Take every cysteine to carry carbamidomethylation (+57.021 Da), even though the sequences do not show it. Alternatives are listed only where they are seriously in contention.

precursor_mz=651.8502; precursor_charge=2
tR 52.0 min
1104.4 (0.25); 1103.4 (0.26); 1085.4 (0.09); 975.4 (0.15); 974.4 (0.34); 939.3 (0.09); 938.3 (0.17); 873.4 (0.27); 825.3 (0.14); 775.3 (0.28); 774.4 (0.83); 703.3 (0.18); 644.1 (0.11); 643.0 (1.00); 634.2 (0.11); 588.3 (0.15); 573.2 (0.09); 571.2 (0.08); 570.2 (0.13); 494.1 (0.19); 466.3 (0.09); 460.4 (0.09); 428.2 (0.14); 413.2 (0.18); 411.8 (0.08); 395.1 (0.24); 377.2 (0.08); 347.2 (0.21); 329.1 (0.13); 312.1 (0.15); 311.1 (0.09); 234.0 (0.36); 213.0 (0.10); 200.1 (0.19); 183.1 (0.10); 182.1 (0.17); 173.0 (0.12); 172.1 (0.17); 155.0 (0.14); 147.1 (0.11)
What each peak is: 643.0 p-H2O++, 774.4 y7, 234.0 y2, 974.4 y9, 775.3 y7 iso1, 873.4 y8, 1103.4 y10, 347.2 y3, 200.1 b2, 413.2 b4-NH3, 703.3 y6, 172.1 a2, 182.1 b2-H2O, 312.1 b3-NH3, 975.4 y9 iso1, 588.3 y5, 825.3 b8-H2O, 329.1 b3, 570.2 y5-H2O, 147.1 y1, 311.1 b3-H2O
Candidate: QAETVADQIISK
Assignment confidence: 99%
Also possible: none
Mods: none
Molecular formula: C55H95N15O21
Mass error: +2.4 ppm
Bonds covered: 9 of 11
Species: Filifactor alocis
Precursor neutral mass: 1301.686 Da
Residues whose order the peaks leave open: Q1-A2, Q8-I9

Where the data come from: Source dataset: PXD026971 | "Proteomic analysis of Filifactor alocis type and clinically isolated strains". Sample organism: Filifactor alocis. Digestion was done with trypsin. Instrument used: Orbitrap Fusion. Fragmentation used: HCD. Fragment masses are of low resolution, good to about 0.5 m/z.